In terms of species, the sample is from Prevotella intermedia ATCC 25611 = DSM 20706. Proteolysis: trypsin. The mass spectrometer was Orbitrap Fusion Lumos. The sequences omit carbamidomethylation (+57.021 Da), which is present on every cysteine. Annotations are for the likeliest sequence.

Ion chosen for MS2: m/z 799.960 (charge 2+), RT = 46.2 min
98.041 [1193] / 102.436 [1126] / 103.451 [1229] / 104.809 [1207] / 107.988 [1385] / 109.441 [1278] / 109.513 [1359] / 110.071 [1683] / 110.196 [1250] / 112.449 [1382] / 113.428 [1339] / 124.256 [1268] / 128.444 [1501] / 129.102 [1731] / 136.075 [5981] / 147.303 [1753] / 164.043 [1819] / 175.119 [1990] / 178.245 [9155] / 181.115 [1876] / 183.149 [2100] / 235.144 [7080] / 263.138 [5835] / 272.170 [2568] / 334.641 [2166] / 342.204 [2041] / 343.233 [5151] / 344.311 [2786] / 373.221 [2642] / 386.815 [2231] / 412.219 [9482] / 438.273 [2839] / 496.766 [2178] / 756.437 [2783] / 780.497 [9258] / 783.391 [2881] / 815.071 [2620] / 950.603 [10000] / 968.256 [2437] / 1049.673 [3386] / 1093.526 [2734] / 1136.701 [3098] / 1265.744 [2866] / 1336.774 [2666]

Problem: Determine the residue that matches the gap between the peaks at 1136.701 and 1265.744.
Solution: The gap is 129.043, which matches glutamate (E), residue mass 129.043.

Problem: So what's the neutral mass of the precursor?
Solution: A neutral mass of 1597.905 Da follows from (m/z − 1.00728) × 2.

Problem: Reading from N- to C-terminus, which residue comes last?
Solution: Lysine, symbol K.

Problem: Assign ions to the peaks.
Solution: 343.23 [y(3) +PVK], 780.50 [y(7)], 950.60 [y(9) +GL], 1049.67 [y(10) +V], 1136.70 [y(11) +S], 1265.74 [y(12) +E], 1336.77 [y(13) +A], 263.14 [b(2) +VY], 129.10 [y(1)-H2O], 235.14 [a(2)], 438.27 [int(PVLQ)], 136.08 [Imm-Y]

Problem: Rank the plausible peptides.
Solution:
* VYAESVGLPVLQPVK | 0.99

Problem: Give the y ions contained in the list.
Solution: y3, y7, y9, y10, y11, y12 and y13.

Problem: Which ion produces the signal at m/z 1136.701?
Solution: m/z 1136.701 is labelled y(11), which refers to the last 11 residues (SVGLPVLQPVK), charge 1+.